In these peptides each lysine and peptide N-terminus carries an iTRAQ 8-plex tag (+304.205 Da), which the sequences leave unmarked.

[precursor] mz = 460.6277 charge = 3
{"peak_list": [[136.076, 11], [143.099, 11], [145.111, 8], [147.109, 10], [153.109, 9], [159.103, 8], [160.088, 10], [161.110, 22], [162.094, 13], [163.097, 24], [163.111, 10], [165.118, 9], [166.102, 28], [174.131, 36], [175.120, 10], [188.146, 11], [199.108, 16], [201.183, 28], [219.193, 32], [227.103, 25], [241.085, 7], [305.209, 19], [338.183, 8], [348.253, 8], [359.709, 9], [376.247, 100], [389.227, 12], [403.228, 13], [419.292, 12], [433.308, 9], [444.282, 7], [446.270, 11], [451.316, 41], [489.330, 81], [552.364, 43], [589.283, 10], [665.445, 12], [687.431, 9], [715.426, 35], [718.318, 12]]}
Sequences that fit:
1. ALPELTK 50%
2. AIPELTK 50%
Leucine and isoleucine cannot be told apart here.
Neutral mass: 1378.861 Da
Explained peaks (top candidate):
m/z 376.247: b1
m/z 489.330: b2
m/z 552.364: y2
m/z 451.316: y1
m/z 715.426: b4
m/z 227.103: internal-PE
m/z 305.209: whole tag
m/z 199.108: internal-PE-CO
m/z 665.445: y3
m/z 446.270: y5^2
m/z 433.308: y1-H2O
m/z 687.431: a4
m/z 348.253: a1

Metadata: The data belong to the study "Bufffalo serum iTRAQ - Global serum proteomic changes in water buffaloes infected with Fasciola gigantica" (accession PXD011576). Source organism: Bos taurus. Experimental condition: material: serum; extract: abundant protein depletion (ProteoMiner), tryptic peptides. Proteolysis was carried out with trypsin. Spectra were acquired by HCD fragmentation; the instrument was LTQ Orbitrap.